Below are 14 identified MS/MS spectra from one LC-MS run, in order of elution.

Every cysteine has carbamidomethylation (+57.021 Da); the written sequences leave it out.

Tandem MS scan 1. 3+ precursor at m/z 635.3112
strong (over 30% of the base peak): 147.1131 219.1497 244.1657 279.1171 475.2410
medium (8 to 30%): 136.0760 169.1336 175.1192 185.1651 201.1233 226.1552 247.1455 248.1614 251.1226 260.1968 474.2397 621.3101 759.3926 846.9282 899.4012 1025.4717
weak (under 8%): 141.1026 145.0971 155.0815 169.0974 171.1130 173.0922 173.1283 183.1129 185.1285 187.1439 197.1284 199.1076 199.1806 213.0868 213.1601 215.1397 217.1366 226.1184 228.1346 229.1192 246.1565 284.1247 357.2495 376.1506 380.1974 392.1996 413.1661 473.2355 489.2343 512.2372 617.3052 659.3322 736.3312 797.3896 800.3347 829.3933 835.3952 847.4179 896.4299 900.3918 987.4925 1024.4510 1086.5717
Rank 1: FVTM[+15.9949]EGHVEVPADEVTK (0.90)
Matched peaks:
ion	m/z
y1	147.1131
y2	248.1614
y7	759.3926
y7(2+)	380.1974
y9	987.4925
y10	1086.5717
y15(2+)	829.3933
b2	247.1455
y15-CH4SO(2+)	797.3896
b7-H2O	800.3347
b8-H2O	899.4012
a2	219.1497
internal-PAD	284.1247
internal-PADE	413.1661
internal-PADEV	512.2372

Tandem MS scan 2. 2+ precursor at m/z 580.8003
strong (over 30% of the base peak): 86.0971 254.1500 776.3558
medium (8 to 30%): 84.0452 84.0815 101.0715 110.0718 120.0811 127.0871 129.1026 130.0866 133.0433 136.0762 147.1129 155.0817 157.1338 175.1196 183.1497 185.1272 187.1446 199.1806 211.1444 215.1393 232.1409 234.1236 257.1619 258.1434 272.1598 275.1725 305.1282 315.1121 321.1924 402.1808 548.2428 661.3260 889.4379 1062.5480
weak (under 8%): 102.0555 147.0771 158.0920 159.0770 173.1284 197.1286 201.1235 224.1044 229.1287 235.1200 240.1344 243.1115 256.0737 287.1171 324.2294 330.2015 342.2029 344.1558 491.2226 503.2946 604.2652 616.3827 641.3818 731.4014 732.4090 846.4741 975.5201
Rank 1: GTLIDLGSGDGR (0.99)
Matched peaks:
ion	m/z
y1	175.1196
y2	232.1409
y5	491.2226
y6	548.2428
y7	661.3260
y8	776.3558
y9	889.4379
b2	159.0770
b3	272.1598
y1-NH3	158.0920
b3-H2O	254.1500
internal-LGS-H2O	240.1344
internal-LGS	258.1434
internal-LID	342.2029
immonium L/I	86.0971

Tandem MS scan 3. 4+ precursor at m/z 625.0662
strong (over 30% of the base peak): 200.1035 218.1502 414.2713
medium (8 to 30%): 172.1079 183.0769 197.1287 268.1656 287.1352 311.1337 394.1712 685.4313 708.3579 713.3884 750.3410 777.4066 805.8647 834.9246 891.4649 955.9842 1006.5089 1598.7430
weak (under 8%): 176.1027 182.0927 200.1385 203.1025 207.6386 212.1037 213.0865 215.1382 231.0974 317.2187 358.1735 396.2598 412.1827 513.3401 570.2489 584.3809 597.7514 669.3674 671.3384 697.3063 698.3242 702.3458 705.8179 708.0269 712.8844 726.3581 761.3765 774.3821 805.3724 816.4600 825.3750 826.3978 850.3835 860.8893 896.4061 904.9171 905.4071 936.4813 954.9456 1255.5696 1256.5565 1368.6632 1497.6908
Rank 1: SAQAQTELDESHRDIMTAVPVAK (0.99)
Matched peaks:
ion	m/z
y2	218.1502
y3	317.2187
y4	414.2713
y4(2+)	207.6386
y5	513.3401
y6	584.3809
y7	685.4313
y8	816.4600
y12(2+)	669.3674
y13(2+)	712.8844
y14(2+)	777.4066
y15(2+)	834.9246
y16(2+)	891.4649
y17(2+)	955.9842
y18(2+)	1006.5089
y18(3+)	671.3384
b3	287.1352
b4	358.1735
y2-H2O	200.1385
y4-H2O	396.2598
y15-NH3(2+)	826.3978
b6-NH3	570.2489
internal-AQ-CO	172.1079
internal-VP	197.1287
internal-AQ	200.1035
internal-TE-CO	203.1025
internal-TE-H2O	213.0865
internal-TE	231.0974
internal-AVP	268.1656
y13(2+)+i	713.3884

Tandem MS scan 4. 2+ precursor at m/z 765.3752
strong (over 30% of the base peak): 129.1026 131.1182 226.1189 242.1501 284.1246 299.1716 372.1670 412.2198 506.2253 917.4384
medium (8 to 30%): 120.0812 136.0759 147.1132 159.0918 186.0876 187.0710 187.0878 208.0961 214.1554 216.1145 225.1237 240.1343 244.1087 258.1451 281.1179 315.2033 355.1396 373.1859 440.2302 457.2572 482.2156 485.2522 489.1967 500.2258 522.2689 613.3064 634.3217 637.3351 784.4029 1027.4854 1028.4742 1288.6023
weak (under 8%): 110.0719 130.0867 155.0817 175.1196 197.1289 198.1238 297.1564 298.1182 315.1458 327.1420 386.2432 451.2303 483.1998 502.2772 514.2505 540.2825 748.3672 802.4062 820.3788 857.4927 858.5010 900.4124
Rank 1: IQGWQPGEKPQFD (0.99)
Matched peaks:
ion	m/z
y4	506.2253
y5	634.3217
y7	820.3788
y8	917.4384
y11	1288.6023
b2	242.1501
b3	299.1716
b4	485.2522
b5	613.3064
y4-NH3	489.1967
y8-NH3	900.4124
y9-H2O	1027.4854
y9-NH3	1028.4742
y9-H2O(2+)	514.2505
b2-NH3	225.1237
a2	214.1554
a4	457.2572
internal-PG	155.0817
internal-QG	186.0876
internal-GE	187.0710
internal-QP-CO	198.1238
internal-GW-CO	216.1145
internal-QP	226.1189
internal-EK-H2O	240.1343
internal-GW	244.1087
internal-EK	258.1451
internal-PGE	284.1246
internal-WQ	315.1458
internal-QGW	372.1670
internal-PQF	373.1859
internal-PGEK	412.2198
internal-QGWQ	500.2258
internal-PGEKPQ	637.3351
immonium F	120.0812
immonium W	159.0918

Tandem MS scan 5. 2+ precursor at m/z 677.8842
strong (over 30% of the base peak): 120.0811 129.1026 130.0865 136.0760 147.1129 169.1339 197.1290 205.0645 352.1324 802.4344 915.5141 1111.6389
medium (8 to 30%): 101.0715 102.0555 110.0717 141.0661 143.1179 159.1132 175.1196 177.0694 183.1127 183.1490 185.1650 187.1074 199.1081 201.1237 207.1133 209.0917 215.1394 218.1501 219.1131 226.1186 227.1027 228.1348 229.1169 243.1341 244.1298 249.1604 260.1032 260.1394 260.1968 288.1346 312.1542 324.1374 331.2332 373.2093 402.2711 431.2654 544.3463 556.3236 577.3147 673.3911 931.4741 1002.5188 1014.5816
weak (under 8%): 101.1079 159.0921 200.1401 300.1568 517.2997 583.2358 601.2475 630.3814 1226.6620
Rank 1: KDPVLEELGNLK (0.99)
Matched peaks:
ion	m/z
y1	147.1129
y2	260.1968
y4	431.2654
y5	544.3463
y6	673.3911
y7	802.4344
y8	915.5141
y9	1014.5816
y10	1111.6389
y10(2+)	556.3236
y11	1226.6620
b2	244.1298
y1-H2O	129.1026
y1-NH3	130.0865
b2-H2O	226.1186
b2-NH3	227.1027
a1	101.1079
internal-ELG	300.1568
internal-DPV	312.1542
immonium E	102.0555
Probably mixed in: M[+15.9949]GFAEGDLDALAK (2+), giving b2 205.0645, y2 218.1501, y3 331.2332, b3 352.1324, y4 402.2711, y5 517.2997, y6 630.3814, y9 931.4741, y10 1002.5188

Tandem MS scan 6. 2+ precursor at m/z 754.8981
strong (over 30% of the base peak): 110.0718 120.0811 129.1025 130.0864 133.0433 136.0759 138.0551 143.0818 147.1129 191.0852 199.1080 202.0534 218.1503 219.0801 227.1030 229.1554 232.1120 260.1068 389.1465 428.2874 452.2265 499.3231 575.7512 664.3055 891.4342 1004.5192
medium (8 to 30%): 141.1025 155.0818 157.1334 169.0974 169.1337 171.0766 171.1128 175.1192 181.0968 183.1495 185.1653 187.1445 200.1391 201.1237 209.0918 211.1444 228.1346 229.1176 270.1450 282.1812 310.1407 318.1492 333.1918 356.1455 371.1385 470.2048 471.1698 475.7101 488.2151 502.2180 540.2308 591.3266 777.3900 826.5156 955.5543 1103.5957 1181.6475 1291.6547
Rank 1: EPTPEEDLVAPLAK (0.99)
Matched peaks:
ion	m/z
y1	147.1129
y2	218.1503
y4	428.2874
y5	499.3231
y8	826.5156
y9	955.5543
y11	1181.6475
y11(2+)	591.3266
b2	227.1030
b12	1291.6547
y1-H2O	129.1025
y1-NH3	130.0864
y2-H2O	200.1391
y2-NH3	201.1237
b2-H2O	209.0918
b3-H2O	310.1407
a2	199.1080
internal-APL	282.1812
internal-PEE	356.1455
internal-PEED	471.1698

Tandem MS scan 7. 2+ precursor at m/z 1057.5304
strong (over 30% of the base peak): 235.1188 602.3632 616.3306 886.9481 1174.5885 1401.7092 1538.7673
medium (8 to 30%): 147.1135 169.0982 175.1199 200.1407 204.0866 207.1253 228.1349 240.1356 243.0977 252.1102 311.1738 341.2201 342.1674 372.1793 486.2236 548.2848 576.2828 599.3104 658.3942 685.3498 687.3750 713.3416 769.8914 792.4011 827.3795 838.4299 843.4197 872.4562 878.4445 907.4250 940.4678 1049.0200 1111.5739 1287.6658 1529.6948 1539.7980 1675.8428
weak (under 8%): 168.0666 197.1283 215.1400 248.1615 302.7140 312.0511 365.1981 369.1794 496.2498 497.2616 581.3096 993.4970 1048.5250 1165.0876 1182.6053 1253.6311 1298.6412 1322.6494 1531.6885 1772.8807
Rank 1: [+42.0106]-AEVPHHNIPAVDMLNATSR (0.99)
Matched peaks:
ion	m/z
y1	175.1199
y5	548.2848
y7	792.4011
y8	907.4250
y11	1174.5885
y12	1287.6658
y13	1401.7092
y14	1538.7673
y14(2+)	769.8914
y15	1675.8428
y15(2+)	838.4299
y16	1772.8807
y16(2+)	886.9481
b2	243.0977
b3	342.1674
b5	576.2828
b6	713.3416
b7	827.3795
b8	940.4678
b12	1322.6494
y16-NH3(2+)	878.4445
parent-H2O(2+)	1048.5250
parent-NH3(2+)	1049.0200
internal-PA	169.0982
internal-VP	197.1283
internal-NI-CO	200.1407
internal-PH-CO	207.1253
internal-NI	228.1349
internal-PH	235.1188
internal-HN	252.1102
internal-PHH	372.1793
internal-PHHN	486.2236

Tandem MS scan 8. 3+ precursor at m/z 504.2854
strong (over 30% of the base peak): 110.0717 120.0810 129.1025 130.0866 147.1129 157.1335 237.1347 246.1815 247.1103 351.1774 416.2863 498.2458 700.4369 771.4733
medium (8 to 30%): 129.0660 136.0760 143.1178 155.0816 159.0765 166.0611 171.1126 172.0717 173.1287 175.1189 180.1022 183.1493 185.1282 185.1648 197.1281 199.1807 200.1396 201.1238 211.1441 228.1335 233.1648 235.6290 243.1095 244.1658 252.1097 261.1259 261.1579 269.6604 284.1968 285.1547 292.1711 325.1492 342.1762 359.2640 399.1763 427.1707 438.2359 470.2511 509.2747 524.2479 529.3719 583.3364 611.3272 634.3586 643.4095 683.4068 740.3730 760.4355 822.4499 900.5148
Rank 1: VHNFLEAGNLGLVK (0.99)
Matched peaks:
ion	m/z
y1	147.1129
y2	246.1815
y3	359.2640
y4	416.2863
y5	529.3719
y6	643.4095
y7	700.4369
y8	771.4733
y9	900.5148
b2	237.1347
b3	351.1774
b4	498.2458
b5	611.3272
b6	740.3730
y1-H2O	129.1025
y1-NH3	130.0866
y7-NH3	683.4068
a4	470.2511
a5	583.3364
internal-AG	129.0660
internal-LG-CO	143.1178
internal-LG	171.1126
internal-GN	172.0717
internal-NL-CO	200.1396
internal-NL	228.1335
internal-FL-CO	233.1648
internal-AGN	243.1095
internal-HN	252.1097
internal-FL	261.1579
internal-LGL	284.1968
internal-GNL	285.1547
internal-GNLG	342.1762
internal-HNF	399.1763
immonium H	110.0717
immonium F	120.0810

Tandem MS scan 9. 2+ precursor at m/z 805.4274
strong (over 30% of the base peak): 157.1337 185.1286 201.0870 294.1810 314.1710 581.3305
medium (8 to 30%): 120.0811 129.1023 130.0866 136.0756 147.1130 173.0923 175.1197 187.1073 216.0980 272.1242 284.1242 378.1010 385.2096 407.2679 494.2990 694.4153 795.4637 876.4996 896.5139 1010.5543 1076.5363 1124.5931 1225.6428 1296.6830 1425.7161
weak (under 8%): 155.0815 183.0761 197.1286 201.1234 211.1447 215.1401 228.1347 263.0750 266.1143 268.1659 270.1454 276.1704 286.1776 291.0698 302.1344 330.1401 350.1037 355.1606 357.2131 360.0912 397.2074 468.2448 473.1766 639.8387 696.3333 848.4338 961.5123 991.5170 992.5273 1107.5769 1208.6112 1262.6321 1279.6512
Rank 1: LAEATNNTTLSSIFK (0.99)
Matched peaks:
ion	m/z
y1	147.1130
y2	294.1810
y3	407.2679
y4	494.2990
y5	581.3305
y6	694.4153
y7	795.4637
y8	896.5139
y9	1010.5543
y10	1124.5931
y11	1225.6428
y12	1296.6830
y13	1425.7161
b2	185.1286
b3	314.1710
b4	385.2096
y1-H2O	129.1023
y1-NH3	130.0866
y2-H2O	276.1704
y10-NH3	1107.5769
y11-NH3	1208.6112
y12-NH3	1279.6512
y12-H2O(2+)	639.8387
b5-H2O	468.2448
b7-H2O	696.3333
a2	157.1337
a3	286.1776
a4	357.2131
internal-AT-H2O	155.0815
internal-AT	173.0923
internal-AE-H2O	183.0761
internal-TL-H2O	197.1286
internal-AE	201.0870
internal-LS	201.1234
internal-TL	215.1401
internal-TN	216.0980
internal-AEA	272.1242
internal-EAT-H2O	284.1242
internal-EAT	302.1344
internal-TNN	330.1401
immonium F	120.0811

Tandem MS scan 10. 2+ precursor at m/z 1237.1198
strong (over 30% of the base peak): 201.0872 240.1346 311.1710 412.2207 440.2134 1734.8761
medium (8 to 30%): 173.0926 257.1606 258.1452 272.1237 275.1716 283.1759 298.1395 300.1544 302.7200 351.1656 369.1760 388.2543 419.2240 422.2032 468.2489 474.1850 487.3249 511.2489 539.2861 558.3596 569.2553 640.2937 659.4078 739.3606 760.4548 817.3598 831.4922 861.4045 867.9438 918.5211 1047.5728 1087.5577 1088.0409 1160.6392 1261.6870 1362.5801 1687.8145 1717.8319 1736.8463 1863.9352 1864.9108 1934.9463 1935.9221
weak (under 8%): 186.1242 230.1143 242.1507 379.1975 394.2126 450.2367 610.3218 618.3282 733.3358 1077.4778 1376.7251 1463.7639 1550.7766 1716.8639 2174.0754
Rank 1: EAVPAAAEPSSSDTIESATTAVLQK (0.99)
Matched peaks:
ion	m/z
y2	275.1716
y3	388.2543
y4	487.3249
y5	558.3596
y6	659.4078
y7	760.4548
y8	831.4922
y9	918.5211
y10	1047.5728
y11	1160.6392
y12	1261.6870
y13	1376.7251
y14	1463.7639
y15	1550.7766
y17	1734.8761
y17(2+)	867.9438
y18	1863.9352
y19	1934.9463
y22	2174.0754
y22(2+)	1087.5577
b2	201.0872
b3	300.1544
b5	468.2489
b6	539.2861
b7	610.3218
b8	739.3606
y2-H2O	257.1606
y2-NH3	258.1452
y17-H2O	1716.8639
y17-NH3	1717.8319
b4-H2O	379.1975
b5-H2O	450.2367
a2	173.0926
internal-PAA	240.1346
internal-LQ	242.1507
internal-AAE	272.1237
internal-AEP	298.1395
internal-PAAA	311.1710
internal-AAEP	369.1760
internal-PAAAE	440.2134
internal-PSSSD	474.1850

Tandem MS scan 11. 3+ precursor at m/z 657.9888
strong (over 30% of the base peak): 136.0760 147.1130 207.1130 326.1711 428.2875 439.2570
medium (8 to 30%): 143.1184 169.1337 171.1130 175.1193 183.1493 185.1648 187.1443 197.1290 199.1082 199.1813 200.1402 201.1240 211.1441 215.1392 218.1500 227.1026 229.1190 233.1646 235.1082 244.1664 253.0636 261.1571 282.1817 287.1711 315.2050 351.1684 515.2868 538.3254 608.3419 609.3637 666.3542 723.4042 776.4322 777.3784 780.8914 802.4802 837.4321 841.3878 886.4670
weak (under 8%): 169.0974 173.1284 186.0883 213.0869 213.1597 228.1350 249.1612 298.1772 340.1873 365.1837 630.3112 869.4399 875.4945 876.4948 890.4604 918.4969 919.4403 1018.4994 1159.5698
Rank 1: AYLNDGREVLFDLDGM[+15.9949]K (0.90)
Matched peaks:
ion	m/z
y1	147.1130
y3	351.1684
y7	841.3878
y15(2+)	869.4399
b2	235.1082
b8	919.4403
b9	1018.4994
y3-CH4SO	287.1711
y5-CH4SO	515.2868
y6-CH4SO	630.3112
y7-CH4SO	777.3784
y8-CH4SO	890.4604
y15-CH4SO(2+)	837.4321
a2	207.1130
immonium Y	136.0760

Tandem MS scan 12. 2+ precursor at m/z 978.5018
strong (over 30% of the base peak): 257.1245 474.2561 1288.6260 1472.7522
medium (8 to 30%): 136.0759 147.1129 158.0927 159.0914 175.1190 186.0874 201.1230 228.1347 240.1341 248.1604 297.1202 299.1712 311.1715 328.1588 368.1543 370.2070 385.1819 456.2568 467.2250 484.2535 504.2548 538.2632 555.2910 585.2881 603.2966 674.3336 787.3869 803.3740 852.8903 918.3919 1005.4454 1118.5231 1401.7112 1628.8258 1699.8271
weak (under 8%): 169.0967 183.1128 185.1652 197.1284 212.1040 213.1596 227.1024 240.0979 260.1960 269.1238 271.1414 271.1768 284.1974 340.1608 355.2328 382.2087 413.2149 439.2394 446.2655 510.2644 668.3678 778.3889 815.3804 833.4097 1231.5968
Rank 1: NAAAGVAIGLISDEAEPETK (0.99)
Matched peaks:
ion	m/z
y1	147.1129
y2	248.1604
y4	474.2561
y5	603.2966
y6	674.3336
y7	803.3740
y8	918.3919
y9	1005.4454
y10	1118.5231
y11	1231.5968
y12	1288.6260
y13	1401.7112
y14	1472.7522
y16	1628.8258
b2	186.0874
b3	257.1245
b4	328.1588
b5	385.1819
b6	484.2535
b7	555.2910
b8	668.3678
y5-H2O	585.2881
b3-NH3	240.0979
b5-NH3	368.1543
b6-NH3	467.2250
b7-NH3	538.2632
a2	158.0927
a6	456.2568
internal-IS-H2O	183.1128
internal-IS	201.1230
internal-EP	227.1024
internal-AGV	228.1347
internal-AAAG	271.1414
internal-VAI	284.1974
internal-AAGV	299.1712
internal-AIGL	355.2328

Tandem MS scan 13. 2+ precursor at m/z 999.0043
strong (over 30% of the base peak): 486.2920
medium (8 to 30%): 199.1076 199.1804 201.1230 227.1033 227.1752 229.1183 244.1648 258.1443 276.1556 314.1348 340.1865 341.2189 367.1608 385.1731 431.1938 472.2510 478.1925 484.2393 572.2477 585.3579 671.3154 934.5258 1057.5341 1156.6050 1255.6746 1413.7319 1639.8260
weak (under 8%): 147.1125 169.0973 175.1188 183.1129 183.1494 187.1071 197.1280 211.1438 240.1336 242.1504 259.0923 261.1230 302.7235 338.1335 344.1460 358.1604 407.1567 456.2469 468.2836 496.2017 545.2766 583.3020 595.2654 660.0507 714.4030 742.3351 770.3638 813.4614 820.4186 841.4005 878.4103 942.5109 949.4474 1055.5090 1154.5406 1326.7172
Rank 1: VEEPESAVVDEVEVPIEK (0.99)
Matched peaks:
ion	m/z
y1	147.1125
y2	276.1556
y4	486.2920
y5	585.3579
y6	714.4030
y7	813.4614
y8	942.5109
y9	1057.5341
y10	1156.6050
y11	1255.6746
y12	1326.7172
y13	1413.7319
y15	1639.8260
y15(2+)	820.4186
b2	229.1183
b3	358.1604
b7	742.3351
b8	841.4005
y2-H2O	258.1443
y4-H2O	468.2836
a2	201.1230
internal-PI-CO	183.1494
internal-VP	197.1280
internal-EP-CO	199.1076
internal-PI	211.1438
internal-EP	227.1033
internal-EE	259.0923
internal-PES	314.1348
internal-PIE	340.1865
internal-VDE	344.1460
internal-PESA	385.1731
internal-PESAV	484.2393

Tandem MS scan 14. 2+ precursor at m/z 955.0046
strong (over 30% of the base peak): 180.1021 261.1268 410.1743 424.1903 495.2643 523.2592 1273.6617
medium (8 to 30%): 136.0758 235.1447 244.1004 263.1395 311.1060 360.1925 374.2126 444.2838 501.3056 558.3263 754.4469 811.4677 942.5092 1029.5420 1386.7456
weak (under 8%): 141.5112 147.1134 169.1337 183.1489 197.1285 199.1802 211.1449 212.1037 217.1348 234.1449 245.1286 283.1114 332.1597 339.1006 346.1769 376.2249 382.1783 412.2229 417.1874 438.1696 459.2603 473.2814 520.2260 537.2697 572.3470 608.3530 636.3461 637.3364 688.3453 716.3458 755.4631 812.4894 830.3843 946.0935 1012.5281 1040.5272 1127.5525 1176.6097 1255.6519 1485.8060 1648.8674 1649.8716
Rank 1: IM[+15.9949]YVIPFSMGPVGGPLSK (0.99)
Matched peaks:
ion	m/z
y1	147.1134
y2	234.1449
y4	444.2838
y5	501.3056
y6	558.3263
y8	754.4469
y9	811.4677
y10	942.5092
y11	1029.5420
y12	1176.6097
y13	1273.6617
y13(2+)	637.3364
y14	1386.7456
y15	1485.8060
y16	1648.8674
b2	261.1268
b3	424.1903
b4	523.2592
b5	636.3461
y13-H2O	1255.6519
b2-CH4SO	197.1285
b3-CH4SO	360.1925
b4-CH4SO	459.2603
b5-CH4SO	572.3470
a4	495.2643
a5	608.3530
internal-IP-CO	183.1489
internal-IP	211.1449
internal-GGP	212.1037
internal-PF-CO	217.1348
internal-YV-CO	235.1447
internal-PF	245.1286
internal-YV	263.1395
internal-M[+15.9949]Y-CO	283.1114
internal-M[+15.9949]Y	311.1060
internal-PFS	332.1597
internal-YVI	376.2249
internal-M[+15.9949]YV	410.1743
internal-PFSMG	520.2260
immonium Y	136.0758
y16+i	1649.8716

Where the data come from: Species listed for the study: Caenorhabditis elegans and Homo sapiens. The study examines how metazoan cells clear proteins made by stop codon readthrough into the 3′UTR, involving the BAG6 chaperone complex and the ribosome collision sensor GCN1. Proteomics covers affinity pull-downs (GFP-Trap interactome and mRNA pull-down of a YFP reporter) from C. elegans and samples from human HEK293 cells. Enzyme used for proteolysis: trypsin. Setup: Q Exactive HF, HCD.